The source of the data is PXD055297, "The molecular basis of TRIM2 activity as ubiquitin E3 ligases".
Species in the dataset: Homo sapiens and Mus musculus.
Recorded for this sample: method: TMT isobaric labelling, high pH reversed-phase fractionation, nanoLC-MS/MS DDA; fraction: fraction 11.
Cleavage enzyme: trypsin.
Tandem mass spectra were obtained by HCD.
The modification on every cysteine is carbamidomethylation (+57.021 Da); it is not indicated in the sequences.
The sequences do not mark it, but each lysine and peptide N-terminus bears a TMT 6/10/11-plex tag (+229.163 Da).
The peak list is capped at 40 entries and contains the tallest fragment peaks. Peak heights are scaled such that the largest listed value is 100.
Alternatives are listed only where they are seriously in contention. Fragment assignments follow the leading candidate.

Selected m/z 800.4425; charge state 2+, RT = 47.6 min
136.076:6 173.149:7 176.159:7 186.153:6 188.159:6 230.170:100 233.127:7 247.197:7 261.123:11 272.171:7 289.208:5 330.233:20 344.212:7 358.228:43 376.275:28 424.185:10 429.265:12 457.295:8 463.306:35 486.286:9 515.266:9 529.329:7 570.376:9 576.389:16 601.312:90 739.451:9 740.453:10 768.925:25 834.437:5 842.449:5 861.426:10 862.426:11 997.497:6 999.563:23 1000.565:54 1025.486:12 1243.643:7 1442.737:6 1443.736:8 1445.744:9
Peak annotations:
y1 +K: 376.275
y2 +S: 463.306
y3 +I: 576.389
y4 +Y: 739.451
y6 +PY: 999.563
b1 +Q: 358.228
b2 +A: 429.265
b3 +G: 486.286
b4 +D: 601.312
b6 +PY: 861.426
a1: 330.233
int. PY-CO: 233.127
int. PY: 261.123
int. PYY: 424.185
imm. Y: 136.076
intact tag: 230.170
b6 isotope: 862.426
Top candidate: QAGDPYYISK
ID confidence: 99%
Mods: only the fixed ones | Backbone bonds with an ion: 8 of 9 | Precursor neutral mass: 1598.870 Da | Residues the ladder does not order: P5-Y6